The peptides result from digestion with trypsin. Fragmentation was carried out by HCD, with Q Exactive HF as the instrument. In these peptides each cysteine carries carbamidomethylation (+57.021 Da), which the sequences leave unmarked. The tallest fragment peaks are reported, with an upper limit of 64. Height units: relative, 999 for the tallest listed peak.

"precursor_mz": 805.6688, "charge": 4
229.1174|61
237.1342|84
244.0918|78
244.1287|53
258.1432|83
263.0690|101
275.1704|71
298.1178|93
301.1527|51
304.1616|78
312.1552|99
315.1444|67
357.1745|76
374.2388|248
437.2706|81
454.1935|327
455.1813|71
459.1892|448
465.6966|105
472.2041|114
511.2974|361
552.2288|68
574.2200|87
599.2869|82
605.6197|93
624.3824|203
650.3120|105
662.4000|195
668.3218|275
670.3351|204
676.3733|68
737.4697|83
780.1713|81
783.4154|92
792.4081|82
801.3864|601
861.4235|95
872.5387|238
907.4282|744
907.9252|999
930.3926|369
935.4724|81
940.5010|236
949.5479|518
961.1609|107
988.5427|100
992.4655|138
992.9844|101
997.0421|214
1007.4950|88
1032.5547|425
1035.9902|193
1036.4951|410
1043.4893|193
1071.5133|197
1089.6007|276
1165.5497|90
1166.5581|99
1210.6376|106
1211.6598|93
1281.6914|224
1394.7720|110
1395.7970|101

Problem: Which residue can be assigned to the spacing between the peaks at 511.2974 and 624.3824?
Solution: Subtraction gives 113.0850, which matches the residue mass of leucine or isoleucine (L/I) (113.0841).

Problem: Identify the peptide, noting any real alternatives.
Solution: QDLDPVM(+15.99)DLLALYQGHLANFPDIIHVQK
Estimated confidence: 0.99

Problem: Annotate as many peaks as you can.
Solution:
* 229.12 = internal DL
* 237.13 = internal HV
* 244.09 = b2
* 258.14 = y2-NH3
* 263.07 = internal M(+15.99)D
* 275.17 = y2
* 312.16 = internal DPV
* 357.17 = b3
* 374.24 = y3
* 454.19 = b4-H2O
* 455.18 = b4-NH3
* 459.19 = internal DPVM(+15.99)
* 472.20 = b4
* 511.30 = y4
* 552.23 = b5-NH3
* 624.38 = y5
* 650.31 = b6-H2O
* 668.32 = b6
* 737.47 = y6
* 930.39 = b8
* 940.50 = y16 2+
* 949.55 = y8
* 997.04 = y17 2+
* 1032.55 = y18 2+
* 1043.49 = b9
* 1210.64 = y10
* 1281.69 = y11
* 1394.77 = y12

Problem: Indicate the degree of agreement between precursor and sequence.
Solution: Theoretical m/z = 805.6681, thus error = +0.8 ppm.

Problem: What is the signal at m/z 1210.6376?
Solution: The ion observed at m/z 1210.6376 is y10. It represents the last 10 residues (NFPDIIHVQK), charge 1+.